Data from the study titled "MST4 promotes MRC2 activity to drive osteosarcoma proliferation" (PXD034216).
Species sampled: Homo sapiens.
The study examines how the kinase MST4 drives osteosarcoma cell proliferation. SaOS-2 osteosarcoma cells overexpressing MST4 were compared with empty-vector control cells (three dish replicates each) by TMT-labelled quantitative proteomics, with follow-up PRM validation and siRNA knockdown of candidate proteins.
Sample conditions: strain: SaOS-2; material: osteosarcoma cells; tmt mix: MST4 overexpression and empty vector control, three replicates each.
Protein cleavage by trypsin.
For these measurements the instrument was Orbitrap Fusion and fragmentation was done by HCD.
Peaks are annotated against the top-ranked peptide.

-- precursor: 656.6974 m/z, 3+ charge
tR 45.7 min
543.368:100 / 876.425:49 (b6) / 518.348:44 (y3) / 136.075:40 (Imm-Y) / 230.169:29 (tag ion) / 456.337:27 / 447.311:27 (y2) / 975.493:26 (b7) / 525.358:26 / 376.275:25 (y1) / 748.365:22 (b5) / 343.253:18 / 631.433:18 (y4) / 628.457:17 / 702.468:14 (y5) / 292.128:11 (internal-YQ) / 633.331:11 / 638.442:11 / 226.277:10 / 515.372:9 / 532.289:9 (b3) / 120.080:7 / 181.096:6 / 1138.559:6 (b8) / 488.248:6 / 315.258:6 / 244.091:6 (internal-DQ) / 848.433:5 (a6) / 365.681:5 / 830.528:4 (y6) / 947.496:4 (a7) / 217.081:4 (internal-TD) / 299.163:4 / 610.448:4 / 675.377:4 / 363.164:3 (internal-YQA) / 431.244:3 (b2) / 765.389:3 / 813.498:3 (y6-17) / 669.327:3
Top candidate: [TMT6plex]-NSTTDQVYQAIAAK[TMT6plex] (99%)
Mass error: -1.3 ppm
Bond coverage: 11 of 13
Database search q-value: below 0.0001
Taxon: Homo sapiens
Stretches of unproven order: N1-S2, T4-D5